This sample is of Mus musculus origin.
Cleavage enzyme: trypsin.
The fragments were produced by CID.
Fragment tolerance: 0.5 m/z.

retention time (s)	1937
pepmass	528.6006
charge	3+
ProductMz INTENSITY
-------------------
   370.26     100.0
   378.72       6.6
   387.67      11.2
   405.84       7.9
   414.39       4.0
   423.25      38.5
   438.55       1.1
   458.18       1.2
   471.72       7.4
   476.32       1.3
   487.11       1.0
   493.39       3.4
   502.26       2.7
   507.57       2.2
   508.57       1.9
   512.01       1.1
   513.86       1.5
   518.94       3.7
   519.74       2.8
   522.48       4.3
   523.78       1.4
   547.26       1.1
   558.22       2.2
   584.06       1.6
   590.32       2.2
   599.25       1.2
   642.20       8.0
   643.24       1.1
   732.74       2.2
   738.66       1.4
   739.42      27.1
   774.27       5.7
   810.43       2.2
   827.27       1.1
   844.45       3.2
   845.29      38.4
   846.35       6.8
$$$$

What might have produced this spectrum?
#1 (tmt)-EAQSEAPPSAPDR - very strong

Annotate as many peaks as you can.
642.20	y6
739.42	y7
370.26	y7²⁺
810.43	y8
405.84	y8²⁺
558.22	b3
774.27	b5
387.67	b5²⁺
845.29	b6
423.25	b6²⁺
471.72	b7²⁺
590.32	b10-H2O²⁺
643.24	y6 13C
846.35	b6 13C